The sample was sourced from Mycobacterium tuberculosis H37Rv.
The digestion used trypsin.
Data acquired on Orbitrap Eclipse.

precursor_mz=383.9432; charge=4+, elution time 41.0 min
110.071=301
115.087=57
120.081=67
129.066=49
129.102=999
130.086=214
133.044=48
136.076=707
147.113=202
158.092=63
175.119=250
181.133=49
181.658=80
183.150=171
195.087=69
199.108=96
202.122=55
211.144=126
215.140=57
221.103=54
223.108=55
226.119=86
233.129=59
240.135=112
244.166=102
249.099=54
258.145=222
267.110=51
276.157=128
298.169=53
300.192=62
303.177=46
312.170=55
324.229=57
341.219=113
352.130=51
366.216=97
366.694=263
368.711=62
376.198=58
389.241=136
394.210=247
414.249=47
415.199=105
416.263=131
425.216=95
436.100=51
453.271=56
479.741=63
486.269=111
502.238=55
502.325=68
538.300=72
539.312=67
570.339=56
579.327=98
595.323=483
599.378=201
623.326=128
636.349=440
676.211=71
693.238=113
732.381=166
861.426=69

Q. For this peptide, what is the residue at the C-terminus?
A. R (arginine).

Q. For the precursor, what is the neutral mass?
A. The neutral mass is 1531.744 Da, from (m/z − 1.00728) × 4.

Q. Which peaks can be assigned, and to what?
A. immonium Y (136.076), y5 (595.323), immonium H (110.071), y6(2+) (366.694), y1 (175.119), b4-H2O (394.210), int GLS (258.145), y6 (732.381), int GLS-H2O (240.135), int KPYP (486.269), y3 (425.216), y4 (538.300), y7 (861.426), y1-NH3 (158.092), y8(2+) (479.741), y5(2+) (298.169)

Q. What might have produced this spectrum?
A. EGKPYPEHGLSYR, very strong, 98%

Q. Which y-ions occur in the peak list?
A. y1, y3, y4, y5, y6, y7 and y8.

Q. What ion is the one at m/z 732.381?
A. m/z 732.381 represents y6, namely the last 6 residues (HGLSYR), charge 1+.

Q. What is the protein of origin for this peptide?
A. Type II toxin-antitoxin system VapB family antitoxin (Rv2375, O05823), residues 8 to 20.

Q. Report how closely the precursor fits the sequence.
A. Calculated m/z: 383.9428; error: +1.1 ppm.